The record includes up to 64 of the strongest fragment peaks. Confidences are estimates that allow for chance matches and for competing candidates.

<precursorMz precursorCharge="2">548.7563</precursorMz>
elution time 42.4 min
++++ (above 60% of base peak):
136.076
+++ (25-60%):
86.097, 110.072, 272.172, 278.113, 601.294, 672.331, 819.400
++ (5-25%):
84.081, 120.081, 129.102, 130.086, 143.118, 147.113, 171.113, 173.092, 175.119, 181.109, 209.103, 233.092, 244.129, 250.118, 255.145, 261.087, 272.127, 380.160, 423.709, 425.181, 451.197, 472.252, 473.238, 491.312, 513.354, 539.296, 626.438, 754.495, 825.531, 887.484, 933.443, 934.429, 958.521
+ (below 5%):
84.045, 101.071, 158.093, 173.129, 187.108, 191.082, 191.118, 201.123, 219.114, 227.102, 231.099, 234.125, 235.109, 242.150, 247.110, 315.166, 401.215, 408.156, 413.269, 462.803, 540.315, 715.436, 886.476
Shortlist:
1. YNFAEAEPR (prob. 99%)
Modifications: none
Theoretical neutral mass: 1095.4985 Da
Cleavages seen: 8 of 8
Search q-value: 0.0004
Protein match: Leucine--tRNA ligase (leuS, A0A3G8M1A8)
Precursor neutral mass: 1095.498 Da
Stretches of unproven order: none
Fragment assignments: 175.119 -> y1+ +R, 272.172 -> y2+ +P, 401.215 -> y3+ +E, 472.252 -> y4+ +A, 601.294 -> y5+ +E, 672.331 -> y6+ +A, 819.400 -> y7+ +F, 933.443 -> y8+ +N, 278.113 -> b2+ +YN, 425.181 -> b3+ +F, 158.093 -> y1-NH3+, 255.145 -> y2-NH3+, 261.087 -> b2-NH3+, 408.156 -> b3-NH3+, 250.118 -> a2+, 191.118 -> int. FA-CO, 219.114 -> int. FA, 227.102 -> int. EP, 84.045 -> imm. E-H2O, 120.081 -> imm. F, 136.076 -> imm. Y

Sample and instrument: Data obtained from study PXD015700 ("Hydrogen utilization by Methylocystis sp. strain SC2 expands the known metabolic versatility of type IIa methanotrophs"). In terms of species, the sample is from Methylocystis hydrogenophila. Cell pellets lysed by sonication in 2% sodium deoxycholate with TCEP at 95 °C, alkylated with iodoacetamide, digested with LysC and trypsin, SDC removed with TFA, C18 desalted; label-free LC-MS/MS on Q Exactive. Proteins were proteolysed with trypsin. What were the spectra measured on? Q Exactive.